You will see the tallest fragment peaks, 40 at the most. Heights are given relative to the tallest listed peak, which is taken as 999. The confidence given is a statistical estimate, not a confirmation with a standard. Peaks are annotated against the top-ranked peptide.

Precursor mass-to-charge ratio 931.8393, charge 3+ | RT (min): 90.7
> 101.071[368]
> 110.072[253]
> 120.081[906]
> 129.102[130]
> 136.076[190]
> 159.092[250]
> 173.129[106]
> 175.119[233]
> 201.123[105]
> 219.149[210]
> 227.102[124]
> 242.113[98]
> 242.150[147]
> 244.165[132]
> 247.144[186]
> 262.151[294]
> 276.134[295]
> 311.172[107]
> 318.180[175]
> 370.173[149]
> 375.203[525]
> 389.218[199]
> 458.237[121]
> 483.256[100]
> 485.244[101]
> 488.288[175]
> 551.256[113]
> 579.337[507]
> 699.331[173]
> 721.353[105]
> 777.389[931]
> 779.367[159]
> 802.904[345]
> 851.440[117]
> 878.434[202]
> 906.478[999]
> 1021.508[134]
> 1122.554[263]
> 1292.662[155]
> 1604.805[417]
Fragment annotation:
| m/z | ion |
|---|---|
| 101.071 | imm(Q) |
| 110.072 | imm(H) |
| 120.081 | imm(F) |
| 173.129 | internal LS-CO |
| 175.119 | y1 |
| 201.123 | internal LS |
| 219.149 | a2 |
| 227.102 | internal EP |
| 242.113 | internal PGS |
| 242.150 | internal QL |
| 247.144 | b2 |
| 276.134 | internal FQ |
| 318.180 | internal GLF |
| 370.173 | internal PGSAG |
| 375.203 | b3 |
| 389.218 | internal FQL |
| 483.256 | internal PGSAGI |
| 488.288 | b4 |
| 579.337 | y5 |
| 802.904 | y16 2+ |
| 906.478 | y8 |
| 1021.508 | y9 |
| 1122.554 | y10 |
| 1292.662 | y12 |
| 1604.805 | y16 |
Best candidate: VFQLLSAGLFLPGSAGITDPTEPGHIR 0.90
Modified residues: none
Chemical formula: C128H201N33O37
Theoretical neutral mass: 2792.4861 Da
Protein's organism: Drosophila melanogaster
Neutral mass: 2792.496 Da

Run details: Derived from Drosophila melanogaster. Enzymatic digestion was performed using trypsin. Instrument: Q Exactive, HCD.